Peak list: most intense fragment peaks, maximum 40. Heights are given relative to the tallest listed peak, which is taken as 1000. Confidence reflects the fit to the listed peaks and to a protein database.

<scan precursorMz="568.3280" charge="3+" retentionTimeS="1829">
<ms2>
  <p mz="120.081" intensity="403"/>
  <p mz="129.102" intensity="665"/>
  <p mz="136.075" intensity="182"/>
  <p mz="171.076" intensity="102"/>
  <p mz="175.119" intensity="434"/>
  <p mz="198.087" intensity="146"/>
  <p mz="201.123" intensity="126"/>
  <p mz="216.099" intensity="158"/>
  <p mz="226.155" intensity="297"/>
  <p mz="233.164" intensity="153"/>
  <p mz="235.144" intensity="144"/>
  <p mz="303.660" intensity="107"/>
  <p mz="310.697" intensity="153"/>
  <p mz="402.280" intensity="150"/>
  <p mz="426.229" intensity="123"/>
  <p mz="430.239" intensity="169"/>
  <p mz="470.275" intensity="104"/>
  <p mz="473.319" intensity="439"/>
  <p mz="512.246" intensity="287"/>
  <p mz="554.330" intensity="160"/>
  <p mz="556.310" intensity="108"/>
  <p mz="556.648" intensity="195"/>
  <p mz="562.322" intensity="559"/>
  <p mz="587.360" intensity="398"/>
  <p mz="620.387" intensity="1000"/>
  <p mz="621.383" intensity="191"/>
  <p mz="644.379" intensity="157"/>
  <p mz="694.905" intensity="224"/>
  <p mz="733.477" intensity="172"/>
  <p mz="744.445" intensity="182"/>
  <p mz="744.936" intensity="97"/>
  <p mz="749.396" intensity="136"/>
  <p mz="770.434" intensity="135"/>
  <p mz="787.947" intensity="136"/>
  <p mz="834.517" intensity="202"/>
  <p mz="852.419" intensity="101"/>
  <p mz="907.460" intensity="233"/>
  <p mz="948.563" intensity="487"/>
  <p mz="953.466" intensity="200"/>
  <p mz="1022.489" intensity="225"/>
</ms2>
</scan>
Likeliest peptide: QSVTNPKNTLFAVKR (prob. 99%)
Modified residues: none | Monoisotopic mass: 1701.9526 Da | Error: +5.6 ppm | Explained intensity: 69% | Residues whose order the peaks leave open: P6-K7, V13-K14
Ion assignments: y1 (175.119) | y3 (402.280) | y4 (473.319) | y5 (620.387) | y5(2+) (310.697) | y6 (733.477) | y7 (834.517) | y8 (948.563) | y10(2+) (587.360) | y11(2+) (644.379) | y12(2+) (694.905) | y13(2+) (744.445) | y14(2+) (787.947) | b2 (216.099) | b2-18 (198.087) | b5-18 (512.246) | b8-17 (852.419) | b8-18(2+) (426.229) | b9-17 (953.466) | parent-18(3+) (562.322) | internal VT (201.123) | internal PK (226.155) | internal PKNTL (554.330) | Imm-F (120.081)

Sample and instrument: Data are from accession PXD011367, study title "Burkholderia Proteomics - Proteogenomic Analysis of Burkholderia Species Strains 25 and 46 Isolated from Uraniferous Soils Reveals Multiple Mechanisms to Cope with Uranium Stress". Source species: Burkholderia sp. H5.7(2011). Sample details: strain: SRS-46; genome: SAMN08567954; material: cells; treatment: uranyl nitrate; dose: 1000 µM uranium; time: 1 day; medium: 4 M medium with 0.04% yeast extract. Cleavage enzyme: trypsin. Data were collected on Q Exactive.